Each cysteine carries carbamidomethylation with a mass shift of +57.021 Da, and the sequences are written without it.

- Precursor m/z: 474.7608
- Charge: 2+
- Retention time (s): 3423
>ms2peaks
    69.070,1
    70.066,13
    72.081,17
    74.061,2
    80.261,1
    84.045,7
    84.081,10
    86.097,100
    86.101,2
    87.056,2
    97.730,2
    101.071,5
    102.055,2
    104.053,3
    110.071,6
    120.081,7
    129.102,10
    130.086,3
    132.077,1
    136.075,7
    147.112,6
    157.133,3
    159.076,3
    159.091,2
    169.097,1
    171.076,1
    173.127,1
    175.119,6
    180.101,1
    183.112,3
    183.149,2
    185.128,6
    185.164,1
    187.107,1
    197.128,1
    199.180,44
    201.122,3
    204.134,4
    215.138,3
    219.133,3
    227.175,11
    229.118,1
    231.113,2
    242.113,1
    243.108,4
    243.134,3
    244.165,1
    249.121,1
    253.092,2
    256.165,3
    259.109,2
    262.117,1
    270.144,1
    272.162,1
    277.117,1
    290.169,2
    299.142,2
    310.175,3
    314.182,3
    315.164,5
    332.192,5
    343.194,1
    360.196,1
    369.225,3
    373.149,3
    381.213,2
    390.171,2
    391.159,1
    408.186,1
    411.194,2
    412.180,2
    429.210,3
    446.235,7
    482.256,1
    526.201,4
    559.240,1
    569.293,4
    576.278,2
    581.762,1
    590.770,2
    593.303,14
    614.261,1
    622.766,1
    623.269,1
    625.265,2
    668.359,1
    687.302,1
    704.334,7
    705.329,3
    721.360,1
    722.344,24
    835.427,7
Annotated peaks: 84.045 is immonium E-H2O, 84.081 is immonium K-NH3, 86.097 is immonium L/I, 87.056 is immonium N, 101.071 is immonium Q, 102.055 is immonium E, 120.081 is immonium F, 129.102 is y1-H2O, 130.086 is y1-NH3, 147.112 is y1, 187.107 is y2-NH3, 199.180 is a2, 204.134 is y2, 215.138 is int. LE-CO, 227.175 is b2, 243.108 is int. NQ, 243.134 is int. LE, 249.121 is int. EF-CO, 259.109 is int. EF-H2O, 262.117 is int. FN, 277.117 is int. EF, 314.182 is y3-H2O, 315.164 is y3-NH3, 332.192 is y3, 373.149 is int. EFN-H2O, 391.159 is int. EFN, 429.210 is y4-NH3, 446.235 is y4, 576.278 is y5-NH3, 593.303 is y5, 704.334 is y6-H2O, 722.344 is y6, 835.427 is y7
Candidate peptides: {"LLEFNQGK": 0.99}
Modifications: none
Molecular formula: C43H69N11O13
Calculated mass: 947.5076 Da
Taxon: Mus musculus
Measured neutral mass: 947.507 Da
Order taken from the database: none

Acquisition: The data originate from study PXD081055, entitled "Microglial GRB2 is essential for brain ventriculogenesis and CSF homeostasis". organism=Mus musculus. Digested with trypsin. For these measurements the instrument was Q Exactive Plus and fragmentation was done by HCD.